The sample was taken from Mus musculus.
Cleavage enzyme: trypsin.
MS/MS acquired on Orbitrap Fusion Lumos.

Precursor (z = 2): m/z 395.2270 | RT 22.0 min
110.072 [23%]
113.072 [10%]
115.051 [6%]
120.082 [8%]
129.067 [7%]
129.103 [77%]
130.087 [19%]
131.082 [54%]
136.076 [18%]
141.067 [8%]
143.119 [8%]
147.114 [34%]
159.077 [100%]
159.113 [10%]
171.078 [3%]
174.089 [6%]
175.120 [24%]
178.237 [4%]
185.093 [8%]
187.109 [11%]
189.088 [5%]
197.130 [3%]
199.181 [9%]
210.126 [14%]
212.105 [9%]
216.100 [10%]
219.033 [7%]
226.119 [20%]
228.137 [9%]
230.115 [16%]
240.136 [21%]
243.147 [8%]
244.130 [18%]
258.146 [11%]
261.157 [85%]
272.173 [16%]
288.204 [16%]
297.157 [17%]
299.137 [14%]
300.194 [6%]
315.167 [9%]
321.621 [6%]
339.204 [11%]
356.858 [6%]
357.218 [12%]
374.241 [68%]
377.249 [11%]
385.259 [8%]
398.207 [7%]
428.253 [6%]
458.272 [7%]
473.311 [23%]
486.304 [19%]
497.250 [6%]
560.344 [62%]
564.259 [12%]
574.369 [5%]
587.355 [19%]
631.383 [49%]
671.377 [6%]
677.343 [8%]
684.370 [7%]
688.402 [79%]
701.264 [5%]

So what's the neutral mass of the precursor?
A neutral mass of 788.439 Da follows from (m/z − 1.00728) × 2.

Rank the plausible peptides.
TGASVLNK, near certain

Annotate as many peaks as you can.
y(1) (147.114); y(2) (261.157); y(3) (374.241); y(4) (473.311); y(5) (560.344); y(6) (631.383); y(7) (688.402); b(2) (159.077); b(3) (230.115); y(1)-H2O (129.103); y(1)-NH3 (130.087); y(2)-H2O (243.147); y(2)-NH3 (244.130); y(3)-NH3 (357.218); y(7)-NH3 (671.377); b(2)-H2O (141.067); b(3)-H2O (212.105); b(4)-H2O (299.137); b(5)-H2O (398.207); a(2) (131.082); internal GA (129.067); internal SV-CO (159.113); internal SV (187.109); internal GAS (216.100); internal LN (228.137); internal ASV-H2O (240.136); internal ASV (258.146); internal SVL (300.194); internal GASV (315.167)

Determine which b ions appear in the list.
b2 and b3.

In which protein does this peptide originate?
ATP-dependent RNA helicase DDX1 (Ddx1, Q91VR5), residues 83 to 90.

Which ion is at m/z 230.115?
The ion b(3) gives the peak at m/z 230.115; it corresponds to the first 3 residues (TGA), charge 1+.

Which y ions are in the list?
y1, y2, y3, y4, y5, y6 and y7.